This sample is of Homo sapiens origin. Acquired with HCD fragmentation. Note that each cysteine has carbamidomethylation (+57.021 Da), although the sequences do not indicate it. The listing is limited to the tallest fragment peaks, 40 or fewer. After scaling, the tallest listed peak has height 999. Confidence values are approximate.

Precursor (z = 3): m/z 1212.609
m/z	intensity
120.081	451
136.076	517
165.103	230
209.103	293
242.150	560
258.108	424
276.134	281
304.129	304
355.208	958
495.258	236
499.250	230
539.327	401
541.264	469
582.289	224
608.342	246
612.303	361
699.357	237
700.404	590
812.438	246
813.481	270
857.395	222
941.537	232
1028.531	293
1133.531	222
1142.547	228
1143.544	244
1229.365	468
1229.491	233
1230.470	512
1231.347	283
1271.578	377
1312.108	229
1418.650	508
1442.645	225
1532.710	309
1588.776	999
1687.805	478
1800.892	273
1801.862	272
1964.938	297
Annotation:
mz,ion
355.208,y3
539.327,y5
699.357,y6
812.438,y7
1142.547,y10
1271.578,y11
1418.650,y12
1588.776,y14
1687.805,y15
1800.892,y16
242.150,int(AIG)
120.081,Imm-F
136.076,Imm-Y
1143.544,y10 isotope
Proposed peptide: [+42.0106]-RFQSAAIGALQEASEAYLVGLFEDTNLCAIHAK (low, 60%)
Observed mass: 3634.805 Da